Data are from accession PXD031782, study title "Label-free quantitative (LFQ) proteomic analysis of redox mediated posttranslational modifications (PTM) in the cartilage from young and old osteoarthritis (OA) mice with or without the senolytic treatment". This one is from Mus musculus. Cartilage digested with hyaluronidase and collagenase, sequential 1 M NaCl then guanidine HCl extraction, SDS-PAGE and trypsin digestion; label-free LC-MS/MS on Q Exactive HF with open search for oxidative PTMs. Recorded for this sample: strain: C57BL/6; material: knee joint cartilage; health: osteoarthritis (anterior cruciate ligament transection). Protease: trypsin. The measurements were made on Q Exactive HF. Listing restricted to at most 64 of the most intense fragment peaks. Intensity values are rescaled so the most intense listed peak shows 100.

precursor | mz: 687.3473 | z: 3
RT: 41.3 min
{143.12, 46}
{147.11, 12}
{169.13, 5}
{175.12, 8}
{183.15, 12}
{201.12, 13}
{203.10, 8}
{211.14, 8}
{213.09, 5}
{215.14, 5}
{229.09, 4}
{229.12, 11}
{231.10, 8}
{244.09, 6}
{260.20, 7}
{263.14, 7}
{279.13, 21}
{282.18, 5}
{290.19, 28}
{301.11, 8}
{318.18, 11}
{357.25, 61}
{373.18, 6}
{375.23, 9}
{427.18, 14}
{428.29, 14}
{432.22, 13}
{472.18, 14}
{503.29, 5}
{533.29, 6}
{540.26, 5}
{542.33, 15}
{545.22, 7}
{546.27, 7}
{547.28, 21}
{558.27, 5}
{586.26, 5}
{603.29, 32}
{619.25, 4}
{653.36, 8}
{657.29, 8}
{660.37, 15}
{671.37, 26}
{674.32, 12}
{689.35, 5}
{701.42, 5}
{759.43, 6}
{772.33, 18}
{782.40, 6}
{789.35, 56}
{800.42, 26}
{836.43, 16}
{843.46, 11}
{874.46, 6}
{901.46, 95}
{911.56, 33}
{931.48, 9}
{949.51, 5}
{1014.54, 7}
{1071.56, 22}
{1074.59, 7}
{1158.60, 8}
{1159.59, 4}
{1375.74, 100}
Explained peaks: y1 +K 147.11; y2 +L 260.20; y3 +P 357.25; y4 +A 428.29; y5 +N 542.33; y6 +E 671.37; y7 +E 800.42; y8 +T 901.46; y9 +I 1014.54; y10 +G 1071.56; y11 +S 1158.60; b2 +(+57.02)-IF 318.18; b3 +N 432.22; b4 +N 546.27; b5 +G 603.29; b6 +A 674.32; b7 +D 789.35; y6-H2O 653.36; y7-H2O 782.40; b5-NH3 586.26; b6-NH3 657.29; b7-NH3 772.33; a1 143.12; a2 290.19; int PL-CO 183.15; int LS 201.12; int TE-CO 203.10; int PL 211.14; int TE-H2O 213.09; int IT 215.14; int NN 229.09; int DL 229.12; int TE 231.10; int EN 244.09; int APL 282.18
Possible identities:
1. (+57.02)-IFNNGADLSGITEENAPLK: favoured, 70%